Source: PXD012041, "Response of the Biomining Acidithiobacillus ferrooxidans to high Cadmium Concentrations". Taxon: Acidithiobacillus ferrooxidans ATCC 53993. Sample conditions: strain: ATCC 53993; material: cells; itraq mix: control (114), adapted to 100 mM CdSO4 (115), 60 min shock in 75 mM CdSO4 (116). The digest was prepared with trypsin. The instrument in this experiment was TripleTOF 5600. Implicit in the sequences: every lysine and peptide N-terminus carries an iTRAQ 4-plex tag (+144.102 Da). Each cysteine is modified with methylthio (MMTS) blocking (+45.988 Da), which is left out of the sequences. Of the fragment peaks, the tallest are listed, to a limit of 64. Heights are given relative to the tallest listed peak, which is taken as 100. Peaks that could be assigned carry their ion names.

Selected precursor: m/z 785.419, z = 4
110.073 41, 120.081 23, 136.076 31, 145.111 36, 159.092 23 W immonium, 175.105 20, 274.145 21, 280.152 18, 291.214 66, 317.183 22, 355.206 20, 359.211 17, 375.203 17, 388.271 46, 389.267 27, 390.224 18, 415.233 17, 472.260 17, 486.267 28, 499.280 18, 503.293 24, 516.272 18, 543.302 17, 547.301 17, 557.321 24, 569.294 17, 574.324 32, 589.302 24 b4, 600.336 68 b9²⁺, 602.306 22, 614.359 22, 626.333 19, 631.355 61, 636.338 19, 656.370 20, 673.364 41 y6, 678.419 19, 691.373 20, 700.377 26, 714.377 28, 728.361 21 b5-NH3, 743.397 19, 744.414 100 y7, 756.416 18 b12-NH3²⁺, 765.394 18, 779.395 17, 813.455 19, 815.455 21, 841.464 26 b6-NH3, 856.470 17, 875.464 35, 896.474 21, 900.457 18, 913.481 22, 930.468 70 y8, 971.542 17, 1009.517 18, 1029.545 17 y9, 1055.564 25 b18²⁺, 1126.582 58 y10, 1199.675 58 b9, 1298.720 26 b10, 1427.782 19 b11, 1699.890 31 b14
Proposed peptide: TDLDRLILDVETNGVVDPVWAVQEAAR (confidence 0.90)
Mods: only the fixed ones; Molecular formula: C135[13C]3H224N37[15N]O45; Calculated monoisotopic mass: 3137.6479 Da; Matched intensity: 35%; Backbone bonds with an ion: 10 of 26; From protein: DNA-directed RNA polymerase subunit alpha (rpoA, A0A2W1K6M9); Species: Acidithiobacillus ferrooxidans; Order not fixed by the main ion series: T1-D4, R5-D9, T12-G14, V15-D17, V22-R27